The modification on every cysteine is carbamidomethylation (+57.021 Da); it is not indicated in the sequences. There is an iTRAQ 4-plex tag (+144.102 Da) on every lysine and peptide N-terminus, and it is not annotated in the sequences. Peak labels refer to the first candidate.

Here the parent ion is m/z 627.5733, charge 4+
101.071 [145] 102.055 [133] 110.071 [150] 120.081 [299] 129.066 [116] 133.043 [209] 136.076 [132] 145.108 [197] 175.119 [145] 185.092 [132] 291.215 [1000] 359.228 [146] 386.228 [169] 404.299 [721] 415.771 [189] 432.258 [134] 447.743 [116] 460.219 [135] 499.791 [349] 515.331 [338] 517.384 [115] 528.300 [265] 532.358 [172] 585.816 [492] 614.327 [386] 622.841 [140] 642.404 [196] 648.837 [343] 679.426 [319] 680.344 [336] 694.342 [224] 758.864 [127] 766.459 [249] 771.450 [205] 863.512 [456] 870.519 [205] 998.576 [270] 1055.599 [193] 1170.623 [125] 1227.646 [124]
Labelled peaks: {"y1": 291.215, "y2": 404.299, "y3": 532.358, "y4": 679.426, "y5": 766.459, "y6": 863.512, "y6++": 432.258, "b4": 642.404, "b5": 771.450, "b5++": 386.228, "b6": 870.519, "b7": 998.576, "b7++": 499.791, "b8": 1055.599, "b8++": 528.300, "b9": 1170.623, "b9++": 585.816, "b10": 1227.646, "b10++": 614.327, "b11++": 694.342, "b12++": 758.864, "y3-NH3": 515.331, "internal PS": 185.092, "internal QPSF": 460.219, "imm. Q": 101.071, "imm. E": 102.055, "imm. F": 120.081, "imm. C(cam)": 133.043, "tag ion": 145.108}
Leading candidate: LLRDEVQGN[Deamidated]GCEQPSFQIK - almost certain, 99%
Share of listed intensity explained: 81%; Cleavages seen: 15 of 18; From protein: Heat shock protein beta-9 (Hspb9, Q9DAM3); Position in protein: 42-60; Species: Mus musculus; Observed mass: 2506.264 Da; Order not fixed by the main ion series: L1-D4

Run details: Sample source (organism): Mus musculus. The sample: material: sperm; itraq mix: Cmtm4 knockout and wild type. Digestion enzyme: trypsin. The peptides were measured on Q Exactive.